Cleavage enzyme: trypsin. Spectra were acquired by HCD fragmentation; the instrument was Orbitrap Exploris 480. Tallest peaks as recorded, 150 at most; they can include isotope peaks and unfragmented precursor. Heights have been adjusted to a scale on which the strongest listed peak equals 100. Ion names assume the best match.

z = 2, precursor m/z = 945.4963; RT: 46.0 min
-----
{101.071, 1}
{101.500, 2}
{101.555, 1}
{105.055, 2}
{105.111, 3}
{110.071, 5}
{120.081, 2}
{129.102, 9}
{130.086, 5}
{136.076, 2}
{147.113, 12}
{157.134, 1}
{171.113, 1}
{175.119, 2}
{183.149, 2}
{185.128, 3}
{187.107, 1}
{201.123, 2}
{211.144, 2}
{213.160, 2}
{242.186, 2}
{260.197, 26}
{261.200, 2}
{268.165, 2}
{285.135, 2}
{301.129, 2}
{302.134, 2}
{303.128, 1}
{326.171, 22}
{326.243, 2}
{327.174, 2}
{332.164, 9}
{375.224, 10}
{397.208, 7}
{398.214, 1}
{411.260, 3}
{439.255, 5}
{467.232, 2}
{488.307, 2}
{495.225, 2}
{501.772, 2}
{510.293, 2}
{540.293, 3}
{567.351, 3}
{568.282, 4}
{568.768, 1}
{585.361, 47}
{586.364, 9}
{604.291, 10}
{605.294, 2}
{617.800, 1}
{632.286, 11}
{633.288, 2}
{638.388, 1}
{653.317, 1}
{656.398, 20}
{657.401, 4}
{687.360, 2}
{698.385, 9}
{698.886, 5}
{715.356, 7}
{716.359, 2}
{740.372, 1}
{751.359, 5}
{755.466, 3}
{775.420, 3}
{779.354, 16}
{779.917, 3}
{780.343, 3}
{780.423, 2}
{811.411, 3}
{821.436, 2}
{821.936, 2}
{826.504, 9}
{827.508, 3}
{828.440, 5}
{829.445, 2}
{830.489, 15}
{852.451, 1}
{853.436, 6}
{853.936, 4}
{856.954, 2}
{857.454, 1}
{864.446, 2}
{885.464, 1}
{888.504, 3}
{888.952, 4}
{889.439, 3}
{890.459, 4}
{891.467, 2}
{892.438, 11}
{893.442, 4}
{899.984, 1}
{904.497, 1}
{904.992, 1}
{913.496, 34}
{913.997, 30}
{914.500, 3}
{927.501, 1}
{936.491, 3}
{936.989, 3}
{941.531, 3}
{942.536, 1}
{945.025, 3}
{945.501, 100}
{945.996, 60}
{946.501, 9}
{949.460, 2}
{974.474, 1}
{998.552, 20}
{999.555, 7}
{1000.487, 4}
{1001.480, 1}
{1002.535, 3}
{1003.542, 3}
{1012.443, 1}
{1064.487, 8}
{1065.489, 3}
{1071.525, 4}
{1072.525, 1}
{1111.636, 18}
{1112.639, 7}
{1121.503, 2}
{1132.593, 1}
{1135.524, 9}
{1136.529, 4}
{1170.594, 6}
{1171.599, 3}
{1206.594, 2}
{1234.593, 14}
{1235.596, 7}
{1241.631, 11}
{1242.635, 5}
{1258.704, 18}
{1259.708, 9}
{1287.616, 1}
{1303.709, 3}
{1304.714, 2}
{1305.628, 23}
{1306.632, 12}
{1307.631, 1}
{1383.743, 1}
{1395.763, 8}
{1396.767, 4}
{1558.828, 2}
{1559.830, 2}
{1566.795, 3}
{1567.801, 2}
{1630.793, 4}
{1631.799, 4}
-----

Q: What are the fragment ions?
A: 945.501 = precursor++; 945.996 = precursor++ iso1; 585.361 = y5; 913.496 = precursor-CH4SO++; 913.997 = precursor-CH4SO++ iso1; 260.197 = y2; 1305.628 = b12; 326.171 = internal PLD; 998.552 = y10; 656.398 = y6; 1111.636 = y11; 1258.704 = y12; 779.354 = b6; 1234.593 = b11; 147.113 = y1; 1306.632 = b12 iso1; 632.286 = b5; 892.438 = b7; 1241.631 = b12-CH4SO; 375.224 = y3; 604.291 = a5; 826.504 = y8; 946.501 = precursor++ iso2; 1135.524 = b10; 698.385 = y13++; 1259.708 = y12 iso1; 129.102 = y1-H2O; 586.364 = y5 iso1; 332.164 = b3; 1064.487 = b9; 1395.763 = y13; 1112.639 = y11 iso1; 1235.596 = b11 iso1; 999.555 = y10 iso1; 715.356 = b6-CH4SO; 397.208 = internal APLD; 1170.594 = b11-CH4SO; 853.436 = y15++; 130.086 = y1-NH3; 439.255 = internal PLDL; 828.440 = b7-CH4SO; 1242.635 = b12-CH4SO iso1; 110.071 = imm. H; 751.359 = a6; 698.886 = y13++ iso1; 888.952 = y16++; 1630.793 = b15; 1136.529 = b10 iso1; 657.401 = y6 iso1; 853.936 = y15++ iso1; 1396.767 = y13 iso1; 1631.799 = b15 iso1; 893.442 = b7 iso1; 1000.487 = b9-CH4SO; 1071.525 = b10-CH4SO; 936.491 = precursor-H2O++; 185.128 = b2; 755.466 = y7; 941.531 = y9; 1065.489 = b9 iso1; 567.351 = y5-H2O; 914.500 = precursor-CH4SO++ iso2; 779.917 = y14++; 936.989 = precursor-H2O++ iso1; 1566.795 = b15-CH4SO; 1171.599 = b11-CH4SO iso1; 827.508 = y8 iso1; 949.460 = b8; 633.288 = b5 iso1; 1558.828 = y14; 467.232 = a4; 285.135 = internal HF; 136.076 = imm. Y; 821.436 = y15-CH4SO++; 864.446 = a7; 268.165 = b3-CH4SO; 183.149 = internal PL-CO; 120.081 = imm. F; 242.186 = y2-H2O; 488.307 = y4; 1567.801 = b15-CH4SO iso1; 716.359 = b6-CH4SO iso1; 301.129 = internal YH; 495.225 = b4; 1206.594 = a11; 829.445 = b7-CH4SO iso1; 821.936 = y15-CH4SO++ iso1; 261.200 = y2 iso1; 327.174 = internal PLD iso1; 605.294 = a5 iso1; 856.954 = y16-CH4SO++; 1559.830 = y14 iso1; 780.423 = y14++ iso1; 211.144 = internal PL; 638.388 = y6-H2O; 857.454 = y16-CH4SO++ iso1; 171.113 = internal LG; 157.134 = a2; 1072.525 = b10-CH4SO iso1; 1287.616 = b12-H2O; 398.214 = internal APLD iso1; 617.800 = b11++; 885.464 = b8-CH4SO; 1307.631 = b12 iso2; 653.317 = b12++; 942.536 = y9 iso1

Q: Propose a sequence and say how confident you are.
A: IAM[Oxidation]YHFLGDAVAPLDLK
Chance of being right: 99%

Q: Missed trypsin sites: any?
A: There are none.